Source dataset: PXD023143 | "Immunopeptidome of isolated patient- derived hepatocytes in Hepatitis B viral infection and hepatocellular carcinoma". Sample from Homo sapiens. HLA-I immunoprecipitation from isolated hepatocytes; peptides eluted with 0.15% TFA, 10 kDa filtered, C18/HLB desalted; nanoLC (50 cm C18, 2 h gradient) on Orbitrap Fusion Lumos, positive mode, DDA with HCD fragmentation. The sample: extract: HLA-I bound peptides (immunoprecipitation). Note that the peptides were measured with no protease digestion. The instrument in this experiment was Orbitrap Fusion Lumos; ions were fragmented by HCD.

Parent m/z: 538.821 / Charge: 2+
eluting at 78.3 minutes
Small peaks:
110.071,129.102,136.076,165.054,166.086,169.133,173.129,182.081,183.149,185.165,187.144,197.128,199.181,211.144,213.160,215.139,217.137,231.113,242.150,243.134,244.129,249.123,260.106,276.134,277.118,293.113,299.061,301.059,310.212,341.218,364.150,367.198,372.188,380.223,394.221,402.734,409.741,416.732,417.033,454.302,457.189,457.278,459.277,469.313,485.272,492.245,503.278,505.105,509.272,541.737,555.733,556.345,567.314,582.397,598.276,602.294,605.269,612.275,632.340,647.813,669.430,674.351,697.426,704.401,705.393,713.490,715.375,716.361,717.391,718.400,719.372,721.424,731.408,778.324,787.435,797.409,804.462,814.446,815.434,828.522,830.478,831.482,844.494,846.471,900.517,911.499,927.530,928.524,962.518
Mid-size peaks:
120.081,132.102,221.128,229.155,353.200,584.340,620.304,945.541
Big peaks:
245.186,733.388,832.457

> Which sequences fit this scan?
TFDKQIVLL
Confidence in the match: 0.99

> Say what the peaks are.
Imm-F 120.081; y1 132.102; IV-CO internal 185.165; IV internal 213.160; a2 221.128; b2-H2O 231.113; QI internal 242.150; DK internal 244.129; y2 245.186; b2 249.123; QIV internal 341.218; b3 364.150; b6²⁺ 367.198; DKQ internal 372.188; b7²⁺ 416.732; QIVL internal 454.302; KQIV internal 469.313; DKQI internal 485.272; b4 492.245; b5-H2O 602.294; b5 620.304; a6 705.393; y6 713.490; b6-H2O 715.375; b6-NH3 716.361; b6 733.388; a7 804.462; b7-H2O 814.446; b7-NH3 815.434; y7 828.522; b7 832.457; b8-H2O 927.530; b8 945.541

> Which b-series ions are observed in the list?
b2, b3, b4, b5, b6, b7 and b8.

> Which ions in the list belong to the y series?
y1, y2, y6 and y7.

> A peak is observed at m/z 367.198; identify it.
m/z 367.198 is identified as b6²⁺, representing the first 6 residues (TFDKQI), charge 2+.